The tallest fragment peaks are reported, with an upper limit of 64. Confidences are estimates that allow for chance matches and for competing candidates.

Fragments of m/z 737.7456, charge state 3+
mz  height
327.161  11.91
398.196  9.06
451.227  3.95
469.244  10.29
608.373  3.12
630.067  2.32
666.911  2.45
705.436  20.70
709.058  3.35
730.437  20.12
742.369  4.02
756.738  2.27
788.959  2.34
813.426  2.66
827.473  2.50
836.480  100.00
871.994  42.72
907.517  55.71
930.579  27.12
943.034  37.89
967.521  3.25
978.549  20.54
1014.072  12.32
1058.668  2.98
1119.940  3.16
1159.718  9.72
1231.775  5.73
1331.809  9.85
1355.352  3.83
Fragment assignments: [(608.37, "y6"), (705.44, "y7 +P"), (930.58, "y9 +PK"), (1058.67, "y10 +K"), (1159.72, "y11 +T"), (1331.81, "y13 +TA"), (730.44, "y15^2+ +GA"), (836.48, "y17^2+ +PD"), (871.99, "y18^2+ +A"), (907.52, "y19^2+ +A"), (943.03, "y20^2+ +A"), (978.55, "y21^2+ +A"), (1014.07, "y22^2+ +A"), (327.16, "b4"), (398.20, "b5 +A"), (469.24, "b6 +A"), (827.47, "y17-18^2+"), (451.23, "b6-18")]
Interpretation: SPAAAAAPDGATATKPKPPPIGPK - 99%
Modified residues: none
Precursor error: +4.1 ppm
Share of listed intensity explained: 92%
Cleavages seen: 13 of 23
Neutral mass: 2210.215 Da

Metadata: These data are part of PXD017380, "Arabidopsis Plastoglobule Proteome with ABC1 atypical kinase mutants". The sample was taken from Arabidopsis thaliana. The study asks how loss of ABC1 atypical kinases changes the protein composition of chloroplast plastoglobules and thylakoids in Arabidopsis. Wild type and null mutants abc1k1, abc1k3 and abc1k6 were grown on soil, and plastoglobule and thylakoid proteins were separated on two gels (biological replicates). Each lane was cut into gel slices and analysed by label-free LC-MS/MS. Experimental condition: strain: Col-0; time: 2.5 weeks growth; medium: soil, 16 hour photoperiod. Peptides were produced with trypsin as the protease. The mass spectrometer used for acquisition was Q Exactive.